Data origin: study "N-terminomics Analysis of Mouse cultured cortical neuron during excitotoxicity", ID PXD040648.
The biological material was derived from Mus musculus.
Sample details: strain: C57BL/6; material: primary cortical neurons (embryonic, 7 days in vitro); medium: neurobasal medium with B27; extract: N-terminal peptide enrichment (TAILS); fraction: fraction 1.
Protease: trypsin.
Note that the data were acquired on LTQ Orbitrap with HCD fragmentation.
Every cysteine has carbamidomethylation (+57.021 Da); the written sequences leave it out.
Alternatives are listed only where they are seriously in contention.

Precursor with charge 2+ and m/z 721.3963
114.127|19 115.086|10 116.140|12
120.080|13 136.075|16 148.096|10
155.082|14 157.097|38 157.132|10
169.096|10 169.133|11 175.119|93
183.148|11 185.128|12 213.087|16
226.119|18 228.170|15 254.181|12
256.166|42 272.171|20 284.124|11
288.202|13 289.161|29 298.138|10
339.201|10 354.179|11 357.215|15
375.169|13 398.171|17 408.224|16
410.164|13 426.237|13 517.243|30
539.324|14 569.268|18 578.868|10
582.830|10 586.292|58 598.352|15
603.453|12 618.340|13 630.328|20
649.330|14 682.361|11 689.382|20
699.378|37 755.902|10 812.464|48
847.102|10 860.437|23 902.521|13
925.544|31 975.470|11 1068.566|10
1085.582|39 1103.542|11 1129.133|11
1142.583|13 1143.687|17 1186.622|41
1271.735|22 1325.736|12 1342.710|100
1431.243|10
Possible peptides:
- [Dimethyl]-AGVTCIILPAENR (confidence 90%)
Modifications: dimethylation on the N-terminus
Mass error: +1.5 ppm
Matched intensity: 56%
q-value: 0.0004
Protein's organism: Mus musculus
Observed mass: 1440.778 Da
Ion assignments: y1+ = 175.119, y2+ = 289.161, y5+ = 586.292, y6+ = 699.378, y7+ = 812.464, y8+ = 925.544, y9+ = 1085.582, y10+ = 1186.622, y12+ = 1342.710, b2+ = 157.097, b3+ = 256.166, b4+ = 357.215, b5+ = 517.243, b6+ = 630.328, y5-NH3+ = 569.268, y6-NH3+ = 682.361, y9-NH3+ = 1068.566, b4-H2O+ = 339.201, a3+ = 228.170, internal PA = 169.096, internal PAE = 298.138, internal TCI = 375.169